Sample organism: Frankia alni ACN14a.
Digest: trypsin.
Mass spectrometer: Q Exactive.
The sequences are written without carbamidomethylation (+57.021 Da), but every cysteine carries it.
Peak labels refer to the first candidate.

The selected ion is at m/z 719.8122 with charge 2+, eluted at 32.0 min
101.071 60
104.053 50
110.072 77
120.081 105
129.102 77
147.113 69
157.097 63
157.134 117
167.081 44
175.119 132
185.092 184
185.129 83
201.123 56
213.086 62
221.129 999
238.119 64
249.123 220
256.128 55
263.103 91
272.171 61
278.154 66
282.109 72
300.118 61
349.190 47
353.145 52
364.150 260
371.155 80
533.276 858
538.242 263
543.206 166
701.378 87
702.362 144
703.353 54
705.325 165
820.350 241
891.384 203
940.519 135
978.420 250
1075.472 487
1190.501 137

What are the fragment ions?
147.11 y1 +K
278.15 y2 +M
349.19 y3 +A
533.28 y5 +PS
705.33 y7 +GD
820.35 y8 +D
891.38 y9 +A
978.42 y10 +S
1075.47 y11 +P
538.24 y11^2+
1190.50 y12 +D
249.12 b2 +TF
364.15 b3 +D
129.10 y1-H2O
221.13 a2
157.10 internal PS-CO
167.08 internal PS-H2O
185.09 internal PS
213.09 internal DP
238.12 internal PSA-H2O
256.13 internal PSA
263.10 internal FD
282.11 internal DPS-H2O
300.12 internal DPS
371.16 internal DPSA
543.21 internal PSADGD
104.05 Imm-M
120.08 Imm-F

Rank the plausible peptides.
TFDPSADGDPSAMK
Match confidence: firm, 99%
Not ruled out: none close